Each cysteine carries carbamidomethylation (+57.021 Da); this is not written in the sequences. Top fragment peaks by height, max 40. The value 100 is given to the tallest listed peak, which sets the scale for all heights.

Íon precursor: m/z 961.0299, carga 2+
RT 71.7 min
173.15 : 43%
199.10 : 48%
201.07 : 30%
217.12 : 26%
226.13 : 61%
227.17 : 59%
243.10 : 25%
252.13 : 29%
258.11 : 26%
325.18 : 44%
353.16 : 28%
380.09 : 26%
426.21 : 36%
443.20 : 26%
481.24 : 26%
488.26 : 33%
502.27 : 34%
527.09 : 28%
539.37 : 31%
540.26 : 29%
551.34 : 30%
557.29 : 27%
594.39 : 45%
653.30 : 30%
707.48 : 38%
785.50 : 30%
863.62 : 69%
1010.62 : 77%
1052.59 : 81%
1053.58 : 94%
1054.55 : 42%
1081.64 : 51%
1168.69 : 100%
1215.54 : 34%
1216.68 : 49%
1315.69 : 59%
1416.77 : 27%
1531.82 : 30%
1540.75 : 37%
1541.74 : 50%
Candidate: LLYDTFSAFGVILQTPK(+8)
Probability correct: 0.99
Elemental formula: C86[13C]6H141N17[15N]2O25
Calculated monoisotopic mass: 1920.0488 Da
Error: -1.8 ppm
Explained intensity: 37%
Bond coverage: 12 of 16
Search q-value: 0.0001
Organism: Homo sapiens
Observed mass: 1920.045 Da
Order not shown by the fragments: L1-Y3, G10-V11, P16-K17
Peaks accounted for: 252.13 = y2, 353.16 = y3, 481.24 = y4, 594.39 = y5, 707.48 = y6, 863.62 = y8, 1010.62 = y9, 1081.64 = y10, 1168.69 = y11, 1315.69 = y12, 1416.77 = y13, 1531.82 = y14, 199.10 = a2

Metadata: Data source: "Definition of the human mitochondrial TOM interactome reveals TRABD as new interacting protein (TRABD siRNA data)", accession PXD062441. The sample derives from Homo sapiens. Experimental condition: strain: HEK293 Flp-In T-REx; material: whole cell lysate; medium: SILAC DMEM high glucose with 10% dialyzed FBS; time: 72 h after siRNA transfection; silac mix: TRABD siRNA versus non-targeting siRNA. The protease here was trypsin. Spectra were acquired by HCD fragmentation; the instrument was Orbitrap Ascend. Expect fragment mass errors of up to 0.5 m/z.